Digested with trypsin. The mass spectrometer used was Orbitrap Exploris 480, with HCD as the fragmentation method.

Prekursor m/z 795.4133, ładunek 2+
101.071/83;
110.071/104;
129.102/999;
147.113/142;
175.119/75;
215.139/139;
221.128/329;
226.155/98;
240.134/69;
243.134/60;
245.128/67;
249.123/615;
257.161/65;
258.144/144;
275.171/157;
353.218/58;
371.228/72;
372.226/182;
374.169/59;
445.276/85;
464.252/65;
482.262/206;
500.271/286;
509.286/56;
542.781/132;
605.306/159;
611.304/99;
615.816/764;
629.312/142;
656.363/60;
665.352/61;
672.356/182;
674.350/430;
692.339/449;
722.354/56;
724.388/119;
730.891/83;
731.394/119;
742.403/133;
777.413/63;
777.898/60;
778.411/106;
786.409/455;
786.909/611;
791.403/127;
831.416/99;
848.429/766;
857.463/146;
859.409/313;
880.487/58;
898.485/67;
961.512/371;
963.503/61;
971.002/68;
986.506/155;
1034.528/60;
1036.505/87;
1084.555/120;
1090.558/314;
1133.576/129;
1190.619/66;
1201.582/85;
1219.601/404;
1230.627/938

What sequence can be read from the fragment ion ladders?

Precursor at m/z 795.4133 and 2+, hence neutral mass 1588.812 Da.

For the y series, read from the C-terminus and start from water plus a proton (19.018):
y1 147.113: +128.095 = K
y2 275.171: +128.058 = Q
y4 445.276: +170.105 = possibly A + V, or G + L/I
y6 605.306: +160.030 = possibly C + G
y7 692.339: +87.033 = S
y8 791.403: +99.064 = V
y9 848.429: +57.026 = G
y10 961.512: +113.083 = L/I
y11 1090.558: +129.046 = E
y12 1219.601: +129.043 = E
Whole peptide (MH+) minus the last y ion: 370.22 = a gap of unknown composition

b series from the N-terminal end, starting value H+ (1.007):
b2 243.134: +242.127 = possibly E + L/I, or K + N
b3 371.228: +128.094 = K
b4 500.271: +129.043 = E
b5 629.312: +129.041 = E
b6 742.403: +113.091 = L/I
b(n) 898.485: +156.082 = possibly R, or G + V

These singly charged ions give only part of the sequence: [242.127]KEELGVS[160.030][170.105]QK. L stands for leucine or isoleucine, which have the same mass.

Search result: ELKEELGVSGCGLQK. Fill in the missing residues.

- EL: calculated 242.127, observed 242.127
- GC: calculated 160.031, observed 160.030
- GL: calculated 170.106, observed 170.105
Calculated mass 1588.813 Da; observed 1588.812 Da.

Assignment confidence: 99%
Annotated peaks:
Q immonium	101.071
y1-18	129.102
y1	147.113
a2	215.139
b2	243.134
y2-18	257.161
y2-17	258.144
y2	275.171
b3-18	353.218
b3	371.228
y4	445.276
b4-18	482.262
b4	500.271
y6	605.306
b5-18	611.304
b5	629.312
y13^2	674.350
y7	692.339
b14^2	722.354
b6-18	724.388
y14^2	730.891
y14^2 M+1	731.394
b6	742.403
parent-18^2	786.409
parent-18^2 M+1	786.909
y8	791.403
y9	848.429
b8	898.485
y10	961.512
y11	1090.558
y12-18	1201.582
y12	1219.601